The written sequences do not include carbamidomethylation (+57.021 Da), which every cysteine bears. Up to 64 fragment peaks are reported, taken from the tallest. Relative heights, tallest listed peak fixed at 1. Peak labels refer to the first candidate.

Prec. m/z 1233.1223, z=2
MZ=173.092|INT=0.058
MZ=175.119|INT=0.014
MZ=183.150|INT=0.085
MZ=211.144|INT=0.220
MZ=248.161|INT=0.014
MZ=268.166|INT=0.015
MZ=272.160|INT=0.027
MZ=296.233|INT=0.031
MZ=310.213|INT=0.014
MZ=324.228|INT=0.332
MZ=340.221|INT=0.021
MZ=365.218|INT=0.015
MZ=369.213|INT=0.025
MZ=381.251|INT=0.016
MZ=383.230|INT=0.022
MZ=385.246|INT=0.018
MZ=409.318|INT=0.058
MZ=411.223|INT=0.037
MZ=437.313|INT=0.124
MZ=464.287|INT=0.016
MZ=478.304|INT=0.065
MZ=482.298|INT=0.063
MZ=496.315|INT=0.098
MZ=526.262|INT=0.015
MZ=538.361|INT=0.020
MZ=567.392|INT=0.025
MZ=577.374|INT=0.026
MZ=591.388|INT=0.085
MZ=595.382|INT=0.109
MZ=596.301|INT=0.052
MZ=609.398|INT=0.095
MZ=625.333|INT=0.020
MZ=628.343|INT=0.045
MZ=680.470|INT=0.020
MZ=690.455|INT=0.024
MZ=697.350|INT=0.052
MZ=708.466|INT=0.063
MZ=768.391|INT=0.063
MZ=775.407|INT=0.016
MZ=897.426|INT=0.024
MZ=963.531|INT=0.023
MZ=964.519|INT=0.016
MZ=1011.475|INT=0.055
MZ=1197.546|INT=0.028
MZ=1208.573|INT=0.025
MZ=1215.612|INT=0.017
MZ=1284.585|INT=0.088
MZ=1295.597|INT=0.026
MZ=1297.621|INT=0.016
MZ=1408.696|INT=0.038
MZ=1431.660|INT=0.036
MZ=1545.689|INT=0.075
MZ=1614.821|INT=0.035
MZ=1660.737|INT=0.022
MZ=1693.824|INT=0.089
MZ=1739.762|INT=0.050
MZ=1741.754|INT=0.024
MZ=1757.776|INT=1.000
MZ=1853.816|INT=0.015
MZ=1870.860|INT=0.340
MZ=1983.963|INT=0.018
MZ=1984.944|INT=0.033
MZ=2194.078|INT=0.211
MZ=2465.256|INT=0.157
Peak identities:
248.161,y2+
411.223,y3+
596.301,y5+
697.350,y6+
768.391,y7+
897.426,y8+
1011.475,y9+
1197.546,y10+
1284.585,y11+
1431.660,y12+
1545.689,y13+
1660.737,y14+
1757.776,y15+
1870.860,y16+
1983.963,y17+
2194.078,y19+
173.092,b2+
272.160,b3+
369.213,b4+
482.298,b5+
595.382,b6+
708.466,b7+
1739.762,y15-H2O+
1853.816,y16-NH3+
464.287,b5-H2O+
577.374,b6-H2O+
690.455,b7-H2O+
680.470,a7+
183.150,internal PL-CO
211.144,internal PL
268.166,internal AVP
310.213,internal VPL
324.228,internal PLI
381.251,internal AVPL
437.313,internal PLIL
Putative peptide: TAVPLILPDNFSWNEATGQYTK (almost certain, 99%)
Modifications: none; Theoretical neutral mass: 2464.2274 Da; Error: +1.1 ppm; Explained intensity: 75%; Organism: Nematostella vectensis; Observed mass: 2464.230 Da

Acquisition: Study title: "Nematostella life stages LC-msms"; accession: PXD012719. The origin of the sample is Nematostella vectensis. The study compares proteomes, especially toxin abundances, across life stages of the sea anemone Nematostella vectensis. Unfertilized eggs (4 replicates) were re-run separately from other stages to avoid carry-over of abundant adult toxins, and one adult female sample was re-run for comparability with the earlier dataset. Digestion: trypsin. Instrument | Q Exactive. Note that fragments of known charge are reported as if singly charged.